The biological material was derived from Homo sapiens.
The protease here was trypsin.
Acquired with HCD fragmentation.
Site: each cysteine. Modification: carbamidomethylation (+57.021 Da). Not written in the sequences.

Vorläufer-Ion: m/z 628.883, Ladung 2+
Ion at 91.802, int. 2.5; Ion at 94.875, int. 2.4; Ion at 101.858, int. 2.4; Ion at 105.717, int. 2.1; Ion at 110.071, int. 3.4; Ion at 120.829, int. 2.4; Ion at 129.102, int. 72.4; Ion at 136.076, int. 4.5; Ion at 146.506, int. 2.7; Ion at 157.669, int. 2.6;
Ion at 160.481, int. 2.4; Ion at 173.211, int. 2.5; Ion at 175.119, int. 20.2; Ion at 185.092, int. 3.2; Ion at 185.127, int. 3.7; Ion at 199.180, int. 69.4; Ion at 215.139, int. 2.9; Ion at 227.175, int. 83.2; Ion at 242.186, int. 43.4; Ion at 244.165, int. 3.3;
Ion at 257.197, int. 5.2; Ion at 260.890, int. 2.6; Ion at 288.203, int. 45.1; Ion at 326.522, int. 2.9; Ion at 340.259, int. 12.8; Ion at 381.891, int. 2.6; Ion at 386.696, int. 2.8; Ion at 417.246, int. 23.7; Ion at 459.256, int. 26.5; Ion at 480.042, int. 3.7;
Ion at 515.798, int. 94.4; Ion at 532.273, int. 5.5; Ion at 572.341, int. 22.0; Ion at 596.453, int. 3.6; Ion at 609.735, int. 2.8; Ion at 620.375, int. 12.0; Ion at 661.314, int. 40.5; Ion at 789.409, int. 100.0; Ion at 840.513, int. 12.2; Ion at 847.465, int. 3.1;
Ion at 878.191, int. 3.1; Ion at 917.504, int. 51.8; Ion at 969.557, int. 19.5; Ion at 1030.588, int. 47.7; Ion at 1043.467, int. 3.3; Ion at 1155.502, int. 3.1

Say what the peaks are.
mz,ion
175.119,y(1)
199.180,a(2)
227.175,b(2)
242.186,int(LK)
257.197,int(KK)
288.203,y(2)
340.259,b(3)
386.696,y(6)-NH3++
417.246,y(3)
459.256,y(7)++
515.798,y(8)++
532.273,y(4)
572.341,y(9)++
596.453,b(5)
661.314,y(5)
789.409,y(6)
840.513,b(7)
917.504,y(7)
969.557,b(8)
1030.588,y(8)

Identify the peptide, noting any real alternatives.
LILKKEDEIR [firm]